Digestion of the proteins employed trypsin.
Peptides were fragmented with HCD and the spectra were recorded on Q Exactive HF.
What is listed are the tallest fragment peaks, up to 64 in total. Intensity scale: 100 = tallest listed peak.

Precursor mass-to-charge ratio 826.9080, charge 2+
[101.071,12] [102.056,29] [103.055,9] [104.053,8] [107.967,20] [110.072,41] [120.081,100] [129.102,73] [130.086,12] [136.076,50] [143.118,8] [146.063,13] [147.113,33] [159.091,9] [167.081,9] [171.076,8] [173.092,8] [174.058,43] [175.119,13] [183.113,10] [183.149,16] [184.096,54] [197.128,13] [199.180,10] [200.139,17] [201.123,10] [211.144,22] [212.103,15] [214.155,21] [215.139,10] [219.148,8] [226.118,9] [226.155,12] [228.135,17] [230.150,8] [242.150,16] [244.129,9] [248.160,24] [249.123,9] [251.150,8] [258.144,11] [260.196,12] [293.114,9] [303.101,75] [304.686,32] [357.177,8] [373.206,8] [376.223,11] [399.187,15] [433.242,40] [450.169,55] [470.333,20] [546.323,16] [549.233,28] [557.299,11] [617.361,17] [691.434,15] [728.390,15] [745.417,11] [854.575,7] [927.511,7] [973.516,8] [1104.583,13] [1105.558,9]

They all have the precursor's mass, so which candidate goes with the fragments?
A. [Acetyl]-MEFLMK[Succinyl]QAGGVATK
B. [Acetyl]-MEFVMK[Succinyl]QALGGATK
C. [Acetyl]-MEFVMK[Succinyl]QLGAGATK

B, namely [Acetyl]-MEFVMK[Succinyl]QALGGATK.

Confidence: confident
Fragment ions: 101.071: Imm-Q | 102.056: Imm-E | 104.053: Imm-M | 120.081: Imm-F | 129.102: y1-18 | 130.086: y1-17 | 146.063: a1 | 147.113: y1 | 173.092: internal AT | 174.058: b1 | 228.135: internal LGG | 230.150: y2-18 | 242.150: internal ALG | 248.160: y2 | 303.101: b2 | 357.177: internal K[Succinyl]Q | 373.206: y8(2+) | 376.223: y4 | 433.242: y5 | 450.169: b3 | 546.323: y6 | 549.233: b4 | 617.361: y7 | 728.390: y8-17 | 745.417: y8 | 973.516: y9 | 1104.583: y10